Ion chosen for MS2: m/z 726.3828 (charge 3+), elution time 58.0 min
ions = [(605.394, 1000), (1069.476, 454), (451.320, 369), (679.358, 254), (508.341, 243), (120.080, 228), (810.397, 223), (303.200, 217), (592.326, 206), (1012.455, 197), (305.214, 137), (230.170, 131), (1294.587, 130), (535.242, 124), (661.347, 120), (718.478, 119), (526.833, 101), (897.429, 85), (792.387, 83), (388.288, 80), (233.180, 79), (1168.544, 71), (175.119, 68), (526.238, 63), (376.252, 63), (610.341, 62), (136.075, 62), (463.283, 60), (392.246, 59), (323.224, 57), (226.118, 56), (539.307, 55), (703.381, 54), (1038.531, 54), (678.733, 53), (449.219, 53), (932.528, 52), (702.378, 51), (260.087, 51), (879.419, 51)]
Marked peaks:
451.320: y1
508.341: y2
605.394: y3
303.200: y3 2+
718.478: y4
392.246: b1
463.283: b2
592.326: b3
679.358: b4
810.397: b5
897.429: b6
1012.455: b7
1069.476: b8
1168.544: b9
661.347: b4-H2O
792.387: b5-H2O
879.419: b6-H2O
1294.587: b11-H2O
260.087: int(SDG)
120.080: immonium F
305.214: intact tag
Rank 1: [TMTpro]-SAESMSDGVGSFLPGK[TMTpro] - near certain
Calculated mass: 2176.1331 Da | Intensity explained: 77% | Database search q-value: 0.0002 | Protein: GRB2-associated-binding protein 2 (GAB2, Q9UQC2) | Protein positions: 422-437

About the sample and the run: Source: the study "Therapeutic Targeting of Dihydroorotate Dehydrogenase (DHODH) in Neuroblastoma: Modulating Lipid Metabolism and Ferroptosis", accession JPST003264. Biological source: Homo sapiens. The study tests whether the multi-kinase inhibitor Regorafenib acts through DHODH inhibition in neuroblastoma. Proteomes of SK-N-BE(2)C cells treated with Regorafenib or DMSO were compared with DHODH shRNA knockdown and LacZ control cells, three biological replicates each. All samples were multiplexed in one TMTpro 18-plex set and fractionated. Sample conditions: strain: SK-N-BE(2)C; material: cells; medium: DMEM with 10% fetal bovine serum; mixed conditions: Regorafenib vs DMSO vehicle, DHODH shRNA knockdown vs LacZ control; fraction: fraction 7. Digested with trypsin. Mass spectrometer: Orbitrap Fusion Lumos. Fragmentation method: HCD.